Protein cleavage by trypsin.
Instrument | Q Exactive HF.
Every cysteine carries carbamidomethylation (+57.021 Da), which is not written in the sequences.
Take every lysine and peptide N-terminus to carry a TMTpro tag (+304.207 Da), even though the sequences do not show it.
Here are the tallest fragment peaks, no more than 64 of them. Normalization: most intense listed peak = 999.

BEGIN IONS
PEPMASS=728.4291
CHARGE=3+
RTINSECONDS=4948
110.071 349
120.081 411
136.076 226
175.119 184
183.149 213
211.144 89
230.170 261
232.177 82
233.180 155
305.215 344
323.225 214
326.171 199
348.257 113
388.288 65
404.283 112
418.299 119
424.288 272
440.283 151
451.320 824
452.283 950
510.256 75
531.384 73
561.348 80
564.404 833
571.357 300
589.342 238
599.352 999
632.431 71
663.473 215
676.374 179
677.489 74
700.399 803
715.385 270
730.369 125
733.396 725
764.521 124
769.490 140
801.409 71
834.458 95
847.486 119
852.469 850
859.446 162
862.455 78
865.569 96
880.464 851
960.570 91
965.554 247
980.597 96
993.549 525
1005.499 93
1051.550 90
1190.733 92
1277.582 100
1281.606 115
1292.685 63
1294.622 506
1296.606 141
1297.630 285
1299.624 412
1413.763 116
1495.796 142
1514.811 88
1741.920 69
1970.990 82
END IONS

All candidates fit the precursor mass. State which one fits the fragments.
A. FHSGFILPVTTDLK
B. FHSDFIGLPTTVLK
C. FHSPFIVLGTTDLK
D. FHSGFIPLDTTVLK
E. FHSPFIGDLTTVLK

Answer: D

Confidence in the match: 0.99
Peak assignments:
immonium H: 110.071
immonium F: 120.081
internal IP-CO: 183.149
internal IP: 211.144
cleaved tag: 305.215
internal PLD: 326.171
a1: 424.288
y1: 451.320
b1: 452.283
a2: 561.348
y2: 564.404
b2: 589.342
y3: 663.473
b3: 676.374
b4-H2O: 715.385
b4: 733.396
y4: 764.521
a5: 852.469
b5-H2O: 862.455
y5: 865.569
b5: 880.464
a6: 965.554
y6: 980.597
b6: 993.549
y8: 1190.733